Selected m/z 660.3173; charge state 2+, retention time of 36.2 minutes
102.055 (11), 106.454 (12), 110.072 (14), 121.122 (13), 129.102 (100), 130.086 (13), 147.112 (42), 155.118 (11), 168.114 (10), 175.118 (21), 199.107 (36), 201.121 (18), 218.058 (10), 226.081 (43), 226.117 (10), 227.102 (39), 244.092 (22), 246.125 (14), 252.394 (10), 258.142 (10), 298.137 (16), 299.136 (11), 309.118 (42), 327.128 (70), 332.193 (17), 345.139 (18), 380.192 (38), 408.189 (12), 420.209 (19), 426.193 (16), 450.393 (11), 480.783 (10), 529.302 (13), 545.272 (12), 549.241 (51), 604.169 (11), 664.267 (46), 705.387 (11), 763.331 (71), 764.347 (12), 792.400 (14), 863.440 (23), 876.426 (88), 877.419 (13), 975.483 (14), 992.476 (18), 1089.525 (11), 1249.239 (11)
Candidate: ENTVIVDGC(+57.02)GQK
Est. probability: 99%
Chemical formula: C53H90N16O21S
Monoisotopic mass: 1318.6187 Da
Precursor error: +1.0 ppm
Bonds covered: 8 of 11
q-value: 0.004
Neutral mass: 1318.620 Da
Residues whose order the peaks leave open: E1-N2, G8-C9, G10-Q11
Fragment assignments: 147.11 = y1 | 332.19 = y3 | 549.24 = y5 | 664.27 = y6 | 763.33 = y7 | 876.43 = y8 | 975.48 = y9 | 244.09 = b2 | 345.14 = b3 | 129.10 = y1-H2O | 130.09 = y1-NH3 | 258.14 = y2-NH3 | 226.08 = b2-H2O | 327.13 = b3-H2O | 426.19 = b4-H2O | 102.06 = a1 | 201.12 = internal-TV | 218.06 = internal-GC(+57.02) | 764.35 = y7+i | 877.42 = y8+i

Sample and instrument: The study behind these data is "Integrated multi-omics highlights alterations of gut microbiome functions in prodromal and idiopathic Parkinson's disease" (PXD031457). Sample details: organism: human gut metagenome; material: feces. The proteins underwent trypsin digestion. The mass spectrometer used for acquisition was Q Exactive HF.